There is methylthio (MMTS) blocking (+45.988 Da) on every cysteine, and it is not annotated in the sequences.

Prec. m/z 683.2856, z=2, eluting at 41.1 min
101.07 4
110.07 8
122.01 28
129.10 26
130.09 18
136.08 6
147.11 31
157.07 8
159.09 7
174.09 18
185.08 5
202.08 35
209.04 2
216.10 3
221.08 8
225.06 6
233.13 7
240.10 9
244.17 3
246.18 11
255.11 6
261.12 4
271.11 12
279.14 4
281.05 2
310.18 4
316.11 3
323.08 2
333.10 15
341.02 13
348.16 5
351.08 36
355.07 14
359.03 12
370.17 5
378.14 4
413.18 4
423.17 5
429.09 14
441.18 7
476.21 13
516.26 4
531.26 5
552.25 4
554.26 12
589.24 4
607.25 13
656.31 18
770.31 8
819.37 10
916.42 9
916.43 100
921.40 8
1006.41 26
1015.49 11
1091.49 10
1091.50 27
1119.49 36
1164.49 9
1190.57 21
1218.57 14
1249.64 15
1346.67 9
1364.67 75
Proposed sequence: NSCVPYSQMYK
Chance of being right: 99%
PTMs: only the fixed ones; Formula: C58H88N14O18S3; Theoretical neutral mass: 1364.5563 Da; Intensity explained: 29%; Backbone bonds with an ion: 7 of 10; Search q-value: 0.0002; Observed mass: 1364.557 Da
Peak annotations:
  101.07 immonium Q
  130.09 y1-NH3
  136.08 immonium Y
  147.11 y1
  174.09 a2
  202.08 b2
  310.18 y2
  323.08 a3
  348.16 int. PYS
  351.08 b3
  423.17 int. QMY
  476.21 int. PYSQ
  552.25 y4-NH3
  607.25 int. PYSQM
  656.31 y5
  819.37 y6
  916.42 y7
  1015.49 y8
  1164.49 y9

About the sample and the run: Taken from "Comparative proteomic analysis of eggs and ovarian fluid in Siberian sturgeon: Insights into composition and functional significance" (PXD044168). The sample comes from Acipenser baerii. Proteolysis was carried out with trypsin. For these measurements the instrument was Orbitrap Exploris 480.